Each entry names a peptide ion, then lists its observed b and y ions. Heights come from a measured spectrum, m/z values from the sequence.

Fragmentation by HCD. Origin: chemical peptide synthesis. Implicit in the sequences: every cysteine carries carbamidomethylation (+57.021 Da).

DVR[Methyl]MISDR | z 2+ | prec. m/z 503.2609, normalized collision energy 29
175.119, 18 = y1+
215.103, 1 = b2+
377.178, 2 = y3+
396.213, 2 = y6++
445.747, 100 = y7++
490.262, 3 = y4+
621.302, 8 = y5+
629.344, 3 = b5+
716.376, 5 = b6+
831.403, 18 = b7+

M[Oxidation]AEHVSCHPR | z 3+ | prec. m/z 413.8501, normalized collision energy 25
205.119, 22 = y3++
219.080, 10 = b2+
272.172, 100 = y2+
328.650, 22 = y5++
378.185, 39 = y6++
409.231, 28 = y3+
446.714, 80 = y7++
485.181, 21 = b4+
511.235, 46 = y8++
546.754, 67 = y9++
569.261, 19 = y4+
656.293, 63 = y5+
755.362, 21 = y6+

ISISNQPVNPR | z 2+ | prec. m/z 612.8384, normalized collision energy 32
175.119, 2 = y1+
201.123, 19 = b2+
272.172, 21 = y2+
386.215, 10 = y3+
401.239, 3 = b4+
485.283, 4 = y4+
515.282, 2 = b5+
582.336, 100 = y5+
643.341, 3 = b6+
710.394, 19 = y6+
824.437, 26 = y7+
911.469, 67 = y8+
1024.553, 14 = y9+
1111.585, 16 = y10+

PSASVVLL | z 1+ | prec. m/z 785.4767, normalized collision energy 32
185.092, 11 = b2+
245.186, 6 = y2+
256.129, 43 = b3+
343.161, 76 = b4+
442.230, 100 = b5+
541.298, 82 = b6+
654.382, 24 = b7+

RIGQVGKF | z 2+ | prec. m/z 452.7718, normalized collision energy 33
166.086, 14 = y1+
228.140, 3 = b4++
270.192, 3 = b2+
277.674, 1 = b5++
294.181, 11 = y2+
327.214, 6 = b3+
351.203, 8 = y3+
370.232, 1 = b7++
450.271, 1 = y4+
455.272, 60 = b4+
554.341, 36 = b5+
611.362, 100 = b6+
739.457, 19 = b7+

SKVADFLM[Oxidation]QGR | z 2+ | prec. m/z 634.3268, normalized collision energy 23
175.119, 3 = y1+
216.134, 82 = b2+
232.140, 4 = y2+
315.203, 48 = b3+
360.199, 9 = y3+
386.240, 24 = b4+
501.267, 41 = b5+
507.234, 24 = y4+
526.763, 7 = y9++
590.811, 12 = y10++
620.318, 26 = y5+
648.335, 15 = b6+
761.419, 12 = b7+
767.387, 57 = y6+
882.414, 46 = y7+
908.455, 6 = b8+
953.451, 99 = y8+
1036.513, 8 = b9+
1052.519, 100 = y9+

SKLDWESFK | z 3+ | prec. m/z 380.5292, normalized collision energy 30
147.113, 77 = y1+
216.134, 25 = b2+
294.181, 40 = y2+
329.218, 9 = b3+
348.671, 2 = y5++
381.213, 100 = y3+
444.245, 27 = b4+
510.256, 30 = y4+
630.325, 12 = b5+
696.335, 3 = y5+
811.362, 4 = y6+

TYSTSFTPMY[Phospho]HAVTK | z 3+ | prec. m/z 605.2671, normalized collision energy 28
147.113, 9 = y1+
248.160, 15 = y2+
265.118, 40 = b2+
347.229, 4 = y3+
352.150, 5 = b3+
418.266, 5 = y4+
513.728, 62 = y8++
555.325, 5 = y5+
564.251, 28 = y9++
637.786, 8 = y10++
681.302, 18 = y11++
731.825, 7 = y12++
775.341, 34 = y13++
798.355, 7 = y6+
856.873, 3 = y14++
929.395, 5 = y7+
1026.448, 100 = y8+
1127.495, 21 = y9+
1274.564, 4 = y10+
1361.596, 1 = y11+

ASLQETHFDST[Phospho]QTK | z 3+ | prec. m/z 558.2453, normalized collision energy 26
147.113, 18 = y1+
159.076, 28 = b2+
515.235, 4 = b9++
522.213, 10 = y8++
572.737, 15 = y9++
637.258, 39 = y10++
701.288, 64 = y11++
757.830, 100 = y12++
759.292, 13 = y6+
801.346, 56 = y13++
906.360, 11 = y7+

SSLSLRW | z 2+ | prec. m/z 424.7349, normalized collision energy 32
175.071, 14 = b2+
205.097, 4 = y1+
337.703, 1 = y5++
361.198, 5 = y2+
474.282, 16 = y3+
561.314, 100 = y4+
644.373, 2 = b6+
674.398, 54 = y5+
761.430, 11 = y6+